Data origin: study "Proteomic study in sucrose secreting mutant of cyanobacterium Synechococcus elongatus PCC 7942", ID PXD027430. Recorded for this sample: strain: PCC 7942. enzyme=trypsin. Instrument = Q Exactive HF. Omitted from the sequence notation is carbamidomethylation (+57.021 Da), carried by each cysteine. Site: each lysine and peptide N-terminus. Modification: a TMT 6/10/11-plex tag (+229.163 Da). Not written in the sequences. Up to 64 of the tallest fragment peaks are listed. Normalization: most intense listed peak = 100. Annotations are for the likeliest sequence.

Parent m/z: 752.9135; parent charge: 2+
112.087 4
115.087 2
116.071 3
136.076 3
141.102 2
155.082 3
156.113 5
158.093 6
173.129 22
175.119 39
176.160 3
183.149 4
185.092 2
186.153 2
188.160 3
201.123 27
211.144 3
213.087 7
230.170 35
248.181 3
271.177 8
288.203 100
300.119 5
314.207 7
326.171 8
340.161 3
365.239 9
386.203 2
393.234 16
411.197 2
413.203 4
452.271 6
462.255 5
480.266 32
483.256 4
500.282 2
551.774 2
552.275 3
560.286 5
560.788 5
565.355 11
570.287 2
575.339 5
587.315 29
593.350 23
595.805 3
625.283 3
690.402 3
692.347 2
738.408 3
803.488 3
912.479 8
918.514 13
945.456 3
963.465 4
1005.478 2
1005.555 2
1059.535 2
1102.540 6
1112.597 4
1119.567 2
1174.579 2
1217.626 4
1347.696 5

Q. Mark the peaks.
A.
175.119	y1
288.203	y2
500.282	y4
587.315	y5
912.479	y8
1112.597	y10
393.234	b1
480.266	b2
593.350	b3
690.402	b4
803.488	b5
918.514	b6
1005.555	b7
1217.626	b9
158.093	y1-NH3
271.177	y2-NH3
386.203	y3-NH3
483.256	y4-NH3
570.287	y5-NH3
462.255	b2-H2O
575.339	b3-H2O
365.239	a1
452.271	a2
565.355	a3
173.129	internal-SL-CO
183.149	internal-LP-CO
185.092	internal-SP
201.123	internal-SL
211.144	internal-LP
213.087	internal-PD
300.119	internal-DSP
326.171	internal-PID
413.203	internal-PIDS
625.283	internal-PIDSPD
112.087	immonium R-NH3
136.076	immonium Y
230.170	intact tag

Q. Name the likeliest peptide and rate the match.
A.
1. YSLPIDSPDIR: secure